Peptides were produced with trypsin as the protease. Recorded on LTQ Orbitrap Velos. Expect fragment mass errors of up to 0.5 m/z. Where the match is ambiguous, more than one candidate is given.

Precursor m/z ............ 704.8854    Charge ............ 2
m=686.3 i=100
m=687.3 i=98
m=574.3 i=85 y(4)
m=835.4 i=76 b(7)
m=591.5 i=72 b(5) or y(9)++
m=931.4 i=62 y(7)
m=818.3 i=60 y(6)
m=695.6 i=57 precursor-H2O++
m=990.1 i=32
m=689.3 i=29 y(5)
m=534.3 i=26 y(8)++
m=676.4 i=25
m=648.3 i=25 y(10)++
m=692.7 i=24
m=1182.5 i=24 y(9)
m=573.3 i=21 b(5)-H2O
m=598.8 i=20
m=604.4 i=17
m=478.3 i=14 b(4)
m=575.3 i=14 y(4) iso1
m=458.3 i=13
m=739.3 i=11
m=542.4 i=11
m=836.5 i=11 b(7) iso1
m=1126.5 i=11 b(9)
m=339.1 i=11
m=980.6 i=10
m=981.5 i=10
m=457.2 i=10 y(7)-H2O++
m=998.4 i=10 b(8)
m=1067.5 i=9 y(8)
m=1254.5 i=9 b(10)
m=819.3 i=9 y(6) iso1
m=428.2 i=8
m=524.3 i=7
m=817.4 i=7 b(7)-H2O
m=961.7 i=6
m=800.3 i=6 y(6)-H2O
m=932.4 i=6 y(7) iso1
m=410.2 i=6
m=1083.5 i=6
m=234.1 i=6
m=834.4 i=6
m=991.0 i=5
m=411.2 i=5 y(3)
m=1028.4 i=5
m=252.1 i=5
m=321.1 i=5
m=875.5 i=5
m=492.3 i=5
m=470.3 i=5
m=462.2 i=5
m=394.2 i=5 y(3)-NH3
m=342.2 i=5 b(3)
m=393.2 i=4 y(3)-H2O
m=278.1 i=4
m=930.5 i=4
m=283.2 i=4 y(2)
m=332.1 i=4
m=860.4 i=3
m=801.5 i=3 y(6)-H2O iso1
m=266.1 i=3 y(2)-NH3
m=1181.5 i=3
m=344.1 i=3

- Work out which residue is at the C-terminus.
  K, lysine.

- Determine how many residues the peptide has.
  11 residues in total.

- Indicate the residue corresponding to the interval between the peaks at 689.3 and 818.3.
  The gap amounts to 129.0; the matching residue is glutamate (E) at residue mass 129.0.

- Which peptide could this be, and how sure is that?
  ILDK(+8)LEDYQQK(+8) - confident

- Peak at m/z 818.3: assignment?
  At m/z 818.3 the ion is y(6), which denotes the last 6 residues (EDYQQK), charge 1+.